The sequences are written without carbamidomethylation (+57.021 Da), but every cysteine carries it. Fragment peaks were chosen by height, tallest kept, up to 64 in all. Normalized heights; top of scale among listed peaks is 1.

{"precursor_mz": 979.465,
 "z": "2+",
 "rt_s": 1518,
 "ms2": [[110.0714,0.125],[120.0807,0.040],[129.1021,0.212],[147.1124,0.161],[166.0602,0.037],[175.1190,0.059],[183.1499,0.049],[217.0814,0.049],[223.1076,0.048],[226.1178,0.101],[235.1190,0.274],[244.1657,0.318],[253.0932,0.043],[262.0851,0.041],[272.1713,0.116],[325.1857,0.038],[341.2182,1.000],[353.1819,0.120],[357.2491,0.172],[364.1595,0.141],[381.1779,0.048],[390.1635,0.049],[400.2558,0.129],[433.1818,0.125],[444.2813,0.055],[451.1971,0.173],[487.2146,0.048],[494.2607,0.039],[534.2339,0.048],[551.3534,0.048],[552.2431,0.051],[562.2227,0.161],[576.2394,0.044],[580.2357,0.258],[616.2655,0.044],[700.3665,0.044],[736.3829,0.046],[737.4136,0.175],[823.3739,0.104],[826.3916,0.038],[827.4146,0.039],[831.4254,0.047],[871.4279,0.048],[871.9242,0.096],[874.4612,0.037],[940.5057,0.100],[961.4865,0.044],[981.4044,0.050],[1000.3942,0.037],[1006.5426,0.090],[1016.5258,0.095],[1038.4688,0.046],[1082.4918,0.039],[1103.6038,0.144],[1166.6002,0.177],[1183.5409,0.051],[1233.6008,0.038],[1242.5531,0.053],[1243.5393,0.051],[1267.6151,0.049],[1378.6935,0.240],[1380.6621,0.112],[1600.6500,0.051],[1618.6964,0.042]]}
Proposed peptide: ESPHEPDPEPYEPIPPK 0.99
Explained intensity: 59%
Source protein: Serine/threonine-protein phosphatase 1 regulatory subunit 10 (PPP1R10, Q96QC0)
Taxon: Homo sapiens
Observed mass: 1956.915 Da
Assigned peaks: 341.2182 (y3), 244.1657 (y2), 235.1190 (internal PH), 580.2357 (b5), 1378.6935 (y12), 129.1021 (y1-H2O), 1166.6002 (y10), 451.1971 (b4), 147.1124 (y1), 562.2227 (b5-H2O), 364.1595 (internal PHE), 110.0714 (immonium H), 433.1818 (b4-H2O), 940.5057 (y8), 871.9242 (y15++ M+1), 552.2431 (a5), 217.0814 (b2), 390.1635 (internal EPY), 487.2146 (internal PEPY), 871.4279 (y15++), 551.3534 (y5), 576.2394 (internal PHEPD), 1000.3942 (b9-H2O)

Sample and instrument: Taxon: Homo sapiens. Conditions of this sample: run type: fraction series; strain: HCCLM3; material: cells; health: hepatocellular carcinoma; method: Q Exactive, data-dependent LC-MS/MS. Tandem mass spectra were obtained by HCD.